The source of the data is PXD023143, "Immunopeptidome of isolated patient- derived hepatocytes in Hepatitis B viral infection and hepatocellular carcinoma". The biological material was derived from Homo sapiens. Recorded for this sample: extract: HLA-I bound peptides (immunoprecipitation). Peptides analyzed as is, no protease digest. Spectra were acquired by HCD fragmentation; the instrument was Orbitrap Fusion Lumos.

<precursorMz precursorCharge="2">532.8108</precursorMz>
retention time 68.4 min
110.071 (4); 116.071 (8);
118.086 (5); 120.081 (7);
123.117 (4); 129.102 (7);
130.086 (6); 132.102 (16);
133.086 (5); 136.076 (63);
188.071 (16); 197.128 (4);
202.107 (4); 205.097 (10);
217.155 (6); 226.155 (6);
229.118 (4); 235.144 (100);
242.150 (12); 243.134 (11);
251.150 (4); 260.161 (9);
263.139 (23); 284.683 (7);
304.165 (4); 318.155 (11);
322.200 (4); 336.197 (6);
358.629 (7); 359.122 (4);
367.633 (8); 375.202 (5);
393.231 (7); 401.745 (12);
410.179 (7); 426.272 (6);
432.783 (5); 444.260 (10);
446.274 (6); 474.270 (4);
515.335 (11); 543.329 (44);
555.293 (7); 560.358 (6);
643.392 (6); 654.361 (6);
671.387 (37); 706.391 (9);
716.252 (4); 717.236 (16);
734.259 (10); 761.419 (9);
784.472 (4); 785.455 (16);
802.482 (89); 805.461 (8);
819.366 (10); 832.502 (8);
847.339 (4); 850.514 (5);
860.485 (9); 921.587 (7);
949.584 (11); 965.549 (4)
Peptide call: VYPKAFVQL
Confidence: 0.99
Runners-up: none close
Mods: none
Chemical formula: C53H81N11O12
Theoretical neutral mass: 1063.6066 Da
Error: +0.4 ppm
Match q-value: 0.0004
Precursor neutral mass: 1063.607 Da
Matched peaks: 120.081 [imm(F)], 132.102 [y1], 136.076 [imm(Y)], 226.155 [internal PK], 235.144 [a2], 242.150 [y2-H2O], 243.134 [y2-NH3], 260.161 [y2], 263.139 [b2], 375.202 [internal FVQ], 393.231 [y7-NH3 2+], 401.745 [y7 2+], 444.260 [internal PKAF], 446.274 [internal KAFV], 543.329 [internal PKAFV], 671.387 [internal PKAFVQ], 706.391 [b6], 785.455 [y7-NH3], 802.482 [y7], 805.461 [b7], 965.549 [y8]